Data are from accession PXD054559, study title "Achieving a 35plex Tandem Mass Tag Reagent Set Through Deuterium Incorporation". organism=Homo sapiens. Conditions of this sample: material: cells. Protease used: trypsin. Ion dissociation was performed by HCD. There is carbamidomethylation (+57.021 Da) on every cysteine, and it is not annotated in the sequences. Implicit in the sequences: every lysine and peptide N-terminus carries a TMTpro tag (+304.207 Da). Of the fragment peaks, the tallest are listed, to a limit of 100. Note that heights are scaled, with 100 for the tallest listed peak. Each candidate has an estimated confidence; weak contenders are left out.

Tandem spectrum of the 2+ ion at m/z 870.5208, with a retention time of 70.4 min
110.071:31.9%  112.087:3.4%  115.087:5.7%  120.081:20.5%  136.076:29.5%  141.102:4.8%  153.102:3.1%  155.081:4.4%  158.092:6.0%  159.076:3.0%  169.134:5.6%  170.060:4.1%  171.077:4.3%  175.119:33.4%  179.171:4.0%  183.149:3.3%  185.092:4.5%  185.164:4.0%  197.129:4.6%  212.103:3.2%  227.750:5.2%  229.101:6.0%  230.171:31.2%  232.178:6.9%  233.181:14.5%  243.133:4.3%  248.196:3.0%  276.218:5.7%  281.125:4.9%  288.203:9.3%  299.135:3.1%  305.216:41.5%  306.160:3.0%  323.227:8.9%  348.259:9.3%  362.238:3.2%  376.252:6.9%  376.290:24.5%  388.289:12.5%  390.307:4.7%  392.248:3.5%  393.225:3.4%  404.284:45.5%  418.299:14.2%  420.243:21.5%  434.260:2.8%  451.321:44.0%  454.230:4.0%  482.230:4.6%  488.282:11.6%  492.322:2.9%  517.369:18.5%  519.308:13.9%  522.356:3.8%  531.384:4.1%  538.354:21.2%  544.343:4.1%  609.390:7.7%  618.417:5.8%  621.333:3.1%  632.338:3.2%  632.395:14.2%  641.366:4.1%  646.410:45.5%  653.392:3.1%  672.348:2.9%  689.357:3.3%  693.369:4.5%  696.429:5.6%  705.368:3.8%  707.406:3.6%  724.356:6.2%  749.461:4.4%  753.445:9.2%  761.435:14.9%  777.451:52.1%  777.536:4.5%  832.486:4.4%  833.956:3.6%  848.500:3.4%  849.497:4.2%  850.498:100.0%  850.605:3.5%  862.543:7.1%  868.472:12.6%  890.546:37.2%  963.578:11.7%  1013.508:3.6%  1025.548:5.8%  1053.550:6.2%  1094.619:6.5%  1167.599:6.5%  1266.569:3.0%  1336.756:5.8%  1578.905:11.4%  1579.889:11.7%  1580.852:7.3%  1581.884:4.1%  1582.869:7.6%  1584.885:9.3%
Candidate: VLEMLPGSASK (confidence 90%)
Modifications: only the fixed ones
Explained intensity: 47%
Bond coverage: 10 of 10
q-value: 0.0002
Source protein: Rap guanine nucleotide exchange factor 1 (RAPGEF1, Q13905)
Protein positions: 120-130
Protein's organism: Homo sapiens
Stretches of unproven order: none
Matched peaks:
ion	m/z
PG internal	155.081
SA internal	159.076
LE internal	243.133
tag ion	305.216
a1	376.290
b1	404.284
y1	451.321
b2	517.369
y2	538.354
y3	609.390
a3	618.417
b3	646.410
y4	696.429
a4	749.461
y5	753.445
b4	777.451
y6-H2O	832.486
y6	850.498
a5	862.543
b5	890.546
y7	963.578
y8	1094.619
y10	1336.756